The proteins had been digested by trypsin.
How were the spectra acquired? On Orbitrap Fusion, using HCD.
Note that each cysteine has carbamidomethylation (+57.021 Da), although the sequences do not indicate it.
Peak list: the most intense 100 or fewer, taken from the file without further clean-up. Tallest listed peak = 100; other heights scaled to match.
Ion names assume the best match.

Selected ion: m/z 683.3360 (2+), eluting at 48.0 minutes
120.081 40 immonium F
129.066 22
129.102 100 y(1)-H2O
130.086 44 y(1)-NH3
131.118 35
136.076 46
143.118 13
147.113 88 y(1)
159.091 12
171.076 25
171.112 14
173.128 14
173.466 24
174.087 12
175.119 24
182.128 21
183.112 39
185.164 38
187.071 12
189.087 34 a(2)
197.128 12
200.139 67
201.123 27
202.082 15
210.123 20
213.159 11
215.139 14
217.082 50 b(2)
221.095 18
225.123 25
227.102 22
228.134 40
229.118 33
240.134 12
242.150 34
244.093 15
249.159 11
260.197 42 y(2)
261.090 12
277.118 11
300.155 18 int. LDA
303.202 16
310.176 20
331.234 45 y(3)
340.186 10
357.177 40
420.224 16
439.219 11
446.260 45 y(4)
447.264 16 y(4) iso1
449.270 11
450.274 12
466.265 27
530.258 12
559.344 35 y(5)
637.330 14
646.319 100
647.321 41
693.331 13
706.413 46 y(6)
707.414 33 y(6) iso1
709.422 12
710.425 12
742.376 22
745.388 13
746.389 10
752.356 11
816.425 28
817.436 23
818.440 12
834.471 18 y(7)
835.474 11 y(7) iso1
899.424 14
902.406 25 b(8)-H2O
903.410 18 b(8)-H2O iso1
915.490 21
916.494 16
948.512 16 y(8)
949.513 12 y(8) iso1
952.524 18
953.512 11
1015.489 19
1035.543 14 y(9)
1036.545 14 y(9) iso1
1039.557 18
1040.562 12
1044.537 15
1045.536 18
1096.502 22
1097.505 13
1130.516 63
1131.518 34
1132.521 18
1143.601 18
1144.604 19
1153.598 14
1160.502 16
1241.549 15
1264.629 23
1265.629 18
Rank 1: TDNSNQFLDALK, probability 0.99
PTMs: none | Calculated mass: 1364.6572 Da | Intensity explained: 31% | Neutral mass: 1364.657 Da